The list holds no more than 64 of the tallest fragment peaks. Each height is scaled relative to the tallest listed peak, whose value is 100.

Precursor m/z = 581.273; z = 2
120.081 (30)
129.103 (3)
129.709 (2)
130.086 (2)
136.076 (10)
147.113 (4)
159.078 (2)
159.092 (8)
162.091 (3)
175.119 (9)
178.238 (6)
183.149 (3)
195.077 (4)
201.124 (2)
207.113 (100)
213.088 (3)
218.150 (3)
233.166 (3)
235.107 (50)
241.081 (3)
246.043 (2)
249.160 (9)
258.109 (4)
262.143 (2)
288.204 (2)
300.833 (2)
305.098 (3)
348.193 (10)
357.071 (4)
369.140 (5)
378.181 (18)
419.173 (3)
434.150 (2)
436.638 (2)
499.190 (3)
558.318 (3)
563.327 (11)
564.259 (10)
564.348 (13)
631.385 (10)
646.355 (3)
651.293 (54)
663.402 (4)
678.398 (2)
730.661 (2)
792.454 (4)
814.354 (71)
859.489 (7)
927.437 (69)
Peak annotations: {"147.113": "y1", "218.150": "y2", "378.181": "y3", "564.259": "y4", "651.293": "y5", "814.354": "y6", "927.437": "y7", "235.107": "b2", "348.193": "b3", "129.103": "y1-H2O", "130.086": "y1-NH3", "201.124": "y2-NH3", "207.113": "a2", "434.150": "internal SWC(+57.02)", "120.081": "imm. F", "136.076": "imm. Y", "159.092": "imm. W"}
Match: SFLYSWC(+57.02)AK (99%)
Molecular formula: C55H76N12O14S; Calculated monoisotopic mass: 1160.5325 Da; Explained intensity: 76%; Neutral mass: 1160.531 Da

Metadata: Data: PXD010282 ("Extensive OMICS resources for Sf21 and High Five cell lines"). The study's record names Spodoptera frugiperda and Trichoplusia ni. Protein digestion was performed with trypsin. Fragment m/z values are singly charged equivalents where a charge could be assigned, and as recorded otherwise.